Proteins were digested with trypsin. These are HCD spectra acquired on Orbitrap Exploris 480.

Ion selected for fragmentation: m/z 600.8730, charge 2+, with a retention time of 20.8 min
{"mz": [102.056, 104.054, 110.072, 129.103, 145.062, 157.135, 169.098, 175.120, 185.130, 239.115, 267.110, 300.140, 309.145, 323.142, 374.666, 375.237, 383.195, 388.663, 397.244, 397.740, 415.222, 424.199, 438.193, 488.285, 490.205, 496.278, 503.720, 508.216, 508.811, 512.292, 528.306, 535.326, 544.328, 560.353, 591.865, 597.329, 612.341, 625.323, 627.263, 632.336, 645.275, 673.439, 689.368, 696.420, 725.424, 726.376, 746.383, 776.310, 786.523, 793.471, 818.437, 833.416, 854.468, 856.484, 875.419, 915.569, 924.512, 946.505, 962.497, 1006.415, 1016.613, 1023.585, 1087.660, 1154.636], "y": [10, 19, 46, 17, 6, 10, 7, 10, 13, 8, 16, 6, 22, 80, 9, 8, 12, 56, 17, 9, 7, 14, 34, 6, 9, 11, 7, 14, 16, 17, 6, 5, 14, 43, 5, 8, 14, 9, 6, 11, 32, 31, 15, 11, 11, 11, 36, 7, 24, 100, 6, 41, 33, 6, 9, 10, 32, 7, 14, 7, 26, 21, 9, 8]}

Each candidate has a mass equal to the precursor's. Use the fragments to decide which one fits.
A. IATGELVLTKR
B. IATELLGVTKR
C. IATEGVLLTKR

B, that is, IATELLGVTKR. The matched b and y ions number 7 for A, 12 for B and 9 for C.

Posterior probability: 99%
Ions assigned:
y(1) 175.120
y(5) 560.353
y(6) 673.439
y(7) 786.523
y(8) 915.569
y(9) 1016.613
y(9)++ 508.811
y(10) 1087.660
y(10)++ 544.328
b(2) 185.130
b(4) 415.222
b(5) 528.306
y(10)-H2O++ 535.326
a(2) 157.135
precursor-H2O++ 591.865
imm(E) 102.056
Apparently also in the isolation window: HEGPSHMVMPAIHLSR/3 at m/z 600.30, with b(2) 267.110, y(3) 375.237, b(5) 508.216, b(6) 645.275, y(6) 696.420, y(7) 793.471, y(8) 924.512, y(9) 1023.585